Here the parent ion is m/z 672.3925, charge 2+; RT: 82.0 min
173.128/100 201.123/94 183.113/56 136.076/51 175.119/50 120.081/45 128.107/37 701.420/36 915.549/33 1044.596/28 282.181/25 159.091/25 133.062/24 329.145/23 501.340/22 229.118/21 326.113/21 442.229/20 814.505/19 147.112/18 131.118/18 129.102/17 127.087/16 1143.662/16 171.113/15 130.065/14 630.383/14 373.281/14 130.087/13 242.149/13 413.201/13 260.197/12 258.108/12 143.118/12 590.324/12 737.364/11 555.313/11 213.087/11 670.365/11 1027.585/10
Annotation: 147.112 y1+, 260.197 y2+, 373.281 y3+, 501.340 y4+, 630.383 y5+, 701.420 y6+, 814.505 y7+, 915.549 y8+, 1044.596 y9+, 1143.662 y10+, 201.123 b2+, 129.102 y1-H2O+, 130.087 y1-NH3+, 183.113 b2-H2O+, 282.181 b3-H2O+, 173.128 a2+, 229.118 VE internal, 242.149 QL internal, 258.108 EQ internal, 329.145 AEQ internal, 442.229 LAEQ internal
Likeliest peptide: VTVETLAEQLLK, very strong
Intensity explained: 60%; Bonds covered: 10 of 11; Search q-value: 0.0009; Protein's organism: Salpingoeca rosetta; Neutral mass: 1342.770 Da; Order not fixed by the main ion series: V1-T2

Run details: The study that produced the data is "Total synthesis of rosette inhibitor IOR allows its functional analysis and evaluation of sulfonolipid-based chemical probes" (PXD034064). Digestion of the proteins employed trypsin.